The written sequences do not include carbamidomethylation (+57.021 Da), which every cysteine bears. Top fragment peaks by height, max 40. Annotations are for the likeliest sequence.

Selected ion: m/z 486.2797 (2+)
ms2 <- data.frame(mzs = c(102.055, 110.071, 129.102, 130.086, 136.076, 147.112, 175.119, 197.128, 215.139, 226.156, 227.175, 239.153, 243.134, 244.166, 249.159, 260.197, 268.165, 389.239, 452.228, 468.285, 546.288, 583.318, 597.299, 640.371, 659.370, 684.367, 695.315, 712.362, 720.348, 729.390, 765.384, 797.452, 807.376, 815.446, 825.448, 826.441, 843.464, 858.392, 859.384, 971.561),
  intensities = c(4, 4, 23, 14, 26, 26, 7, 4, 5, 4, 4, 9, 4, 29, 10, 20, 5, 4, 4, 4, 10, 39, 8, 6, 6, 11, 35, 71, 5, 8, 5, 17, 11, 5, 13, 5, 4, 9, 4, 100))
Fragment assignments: y1 +K (147.112), y2 +L (260.197), y3 +E (389.239), y7 (815.446), b5 (583.318), b6 +E (712.362), b7 +L (825.448), y1-H2O (129.102), y1-NH3 (130.086), a6 (684.367), a7 (797.452), imm E (102.055)
Likeliest peptide: RPITDELK [very high]
PTMs: none; Chemical formula: C42H74N12O14; Explained intensity: 42%; Cleavages seen: 4 of 7; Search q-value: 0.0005; Measured neutral mass: 970.545 Da; Residues whose order the peaks leave open: P2-D5

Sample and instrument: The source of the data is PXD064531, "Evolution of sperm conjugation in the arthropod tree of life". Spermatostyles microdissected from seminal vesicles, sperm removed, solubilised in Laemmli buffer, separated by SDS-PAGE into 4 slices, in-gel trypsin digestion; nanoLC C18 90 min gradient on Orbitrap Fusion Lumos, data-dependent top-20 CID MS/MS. Experimental condition: organism: Cuerna striata; material: spermatostyles (pooled from several males); extract: SDS-PAGE gel slice, in-gel tryptic digest; fraction: gel slice 3. Cleaved with trypsin. Run on Orbitrap Fusion Lumos.